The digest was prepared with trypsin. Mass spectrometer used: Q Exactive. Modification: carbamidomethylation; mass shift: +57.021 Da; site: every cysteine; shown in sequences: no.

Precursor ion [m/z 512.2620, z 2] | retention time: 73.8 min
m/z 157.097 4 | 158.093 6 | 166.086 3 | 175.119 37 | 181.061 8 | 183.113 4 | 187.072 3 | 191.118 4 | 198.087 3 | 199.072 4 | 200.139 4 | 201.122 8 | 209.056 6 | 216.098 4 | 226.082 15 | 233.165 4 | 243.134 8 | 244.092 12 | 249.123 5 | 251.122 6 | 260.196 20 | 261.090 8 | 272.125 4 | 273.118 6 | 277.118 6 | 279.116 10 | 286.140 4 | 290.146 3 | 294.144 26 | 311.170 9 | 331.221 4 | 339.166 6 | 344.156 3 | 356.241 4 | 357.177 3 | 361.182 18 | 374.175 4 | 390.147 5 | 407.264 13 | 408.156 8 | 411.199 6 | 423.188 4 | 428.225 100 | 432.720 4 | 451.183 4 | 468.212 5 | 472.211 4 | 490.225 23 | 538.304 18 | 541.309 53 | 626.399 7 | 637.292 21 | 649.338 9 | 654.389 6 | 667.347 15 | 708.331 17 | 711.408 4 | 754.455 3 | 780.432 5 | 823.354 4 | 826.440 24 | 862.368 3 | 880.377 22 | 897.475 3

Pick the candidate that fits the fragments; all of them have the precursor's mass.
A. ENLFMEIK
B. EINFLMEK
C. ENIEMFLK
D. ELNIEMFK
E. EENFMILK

ENIEMFLK, labeled C. b and y ion matches: 5 for A, 3 for B, 7 for C, 3 for D and 1 for E.

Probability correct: 0.99
Peak identities:
216.098 → a2
226.082 → b2-H2O
244.092 → b2
260.196 → y2
339.166 → b3-H2O
357.177 → b3
407.264 → y3
468.212 → b4-H2O
538.304 → y4
649.338 → y5-H2O
667.347 → y5
780.432 → y6